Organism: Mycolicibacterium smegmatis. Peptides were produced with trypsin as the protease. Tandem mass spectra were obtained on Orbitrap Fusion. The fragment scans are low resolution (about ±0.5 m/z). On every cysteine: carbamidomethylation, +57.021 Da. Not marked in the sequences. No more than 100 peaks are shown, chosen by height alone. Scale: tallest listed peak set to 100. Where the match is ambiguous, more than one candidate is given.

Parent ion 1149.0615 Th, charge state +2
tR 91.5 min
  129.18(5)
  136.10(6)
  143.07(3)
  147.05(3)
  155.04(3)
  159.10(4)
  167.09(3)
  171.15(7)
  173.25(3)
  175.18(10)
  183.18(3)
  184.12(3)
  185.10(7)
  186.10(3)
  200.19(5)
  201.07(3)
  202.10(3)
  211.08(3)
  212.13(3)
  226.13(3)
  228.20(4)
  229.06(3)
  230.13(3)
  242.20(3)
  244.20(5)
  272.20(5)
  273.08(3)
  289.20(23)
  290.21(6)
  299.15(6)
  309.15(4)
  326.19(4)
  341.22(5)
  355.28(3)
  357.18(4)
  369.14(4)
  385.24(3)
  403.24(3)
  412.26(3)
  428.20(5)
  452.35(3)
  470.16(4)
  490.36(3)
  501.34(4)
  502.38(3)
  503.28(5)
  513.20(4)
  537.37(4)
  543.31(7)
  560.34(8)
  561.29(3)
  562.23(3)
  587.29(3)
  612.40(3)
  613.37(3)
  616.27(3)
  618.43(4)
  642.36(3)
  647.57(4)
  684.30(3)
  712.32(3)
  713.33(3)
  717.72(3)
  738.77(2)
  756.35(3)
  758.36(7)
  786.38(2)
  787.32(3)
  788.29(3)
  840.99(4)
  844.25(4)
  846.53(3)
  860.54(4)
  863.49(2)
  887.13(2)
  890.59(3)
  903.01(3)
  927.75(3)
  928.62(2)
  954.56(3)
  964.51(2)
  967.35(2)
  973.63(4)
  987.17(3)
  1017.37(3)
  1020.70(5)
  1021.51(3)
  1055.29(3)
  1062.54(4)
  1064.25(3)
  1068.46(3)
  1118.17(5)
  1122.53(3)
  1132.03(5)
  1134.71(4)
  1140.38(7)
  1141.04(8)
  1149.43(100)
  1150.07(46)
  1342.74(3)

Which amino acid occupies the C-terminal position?
R (arginine).

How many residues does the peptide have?
21 residues long.

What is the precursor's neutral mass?
Result 2296.108 Da; calc: (m/z − 1.00728) × 2.

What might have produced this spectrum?
GLSPSIFTAELFSTGNDRDNR
Conf.: high

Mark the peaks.
  289.20 y2
  175.18 y1
  1141.04 prec-NH3²⁺
  560.34 y4
  1140.38 prec-H2O²⁺
  543.31 y4-NH3
  171.15 b2
  1020.70 y18²⁺
  272.20 y2-NH3
  537.37 b6-H2O
  355.28 b4
  1064.25 y19²⁺
  143.07 a2
  684.30 b7-H2O
  561.29 y4 13C

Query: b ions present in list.
b2 and b4.